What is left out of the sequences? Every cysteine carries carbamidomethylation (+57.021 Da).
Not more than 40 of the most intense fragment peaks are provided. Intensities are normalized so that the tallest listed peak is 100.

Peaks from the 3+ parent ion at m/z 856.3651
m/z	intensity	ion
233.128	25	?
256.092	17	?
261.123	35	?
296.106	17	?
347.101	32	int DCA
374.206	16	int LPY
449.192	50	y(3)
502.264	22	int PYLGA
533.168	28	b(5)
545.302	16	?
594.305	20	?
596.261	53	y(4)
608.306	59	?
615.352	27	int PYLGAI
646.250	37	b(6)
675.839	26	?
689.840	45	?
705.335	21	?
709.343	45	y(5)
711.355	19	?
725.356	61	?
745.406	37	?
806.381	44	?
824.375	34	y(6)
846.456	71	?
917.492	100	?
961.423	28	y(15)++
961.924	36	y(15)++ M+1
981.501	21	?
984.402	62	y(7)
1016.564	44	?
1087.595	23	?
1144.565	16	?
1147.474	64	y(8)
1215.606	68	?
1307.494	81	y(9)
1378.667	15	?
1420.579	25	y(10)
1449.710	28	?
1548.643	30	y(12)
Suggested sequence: ADDCALPYLGAICYCDLFCNR
P(correct): 99%
PTMs: only the fixed ones
Molecular formula: C109H163N29O35S4
Monoisotopic mass: 2566.0749 Da
Error: -0.6 ppm
Intensity explained: 45%
Bond coverage: 11 of 20
Precursor neutral mass: 2566.073 Da
Order not fixed by the main ion series: A1-A5, P7-L9, G10-A11, C19-R21

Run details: The biological source of the sample is Homo sapiens. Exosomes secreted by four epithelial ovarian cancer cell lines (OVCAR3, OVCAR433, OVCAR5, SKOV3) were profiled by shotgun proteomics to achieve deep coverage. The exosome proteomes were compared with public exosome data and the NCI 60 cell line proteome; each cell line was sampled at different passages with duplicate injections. Sample details: strain: OVCAR433; material: exosomes from cell culture; health: epithelial ovarian cancer; method: Q Exactive LC-MS/MS. Proteins were subjected to digestion with trypsin. Precursor fragmentation: HCD.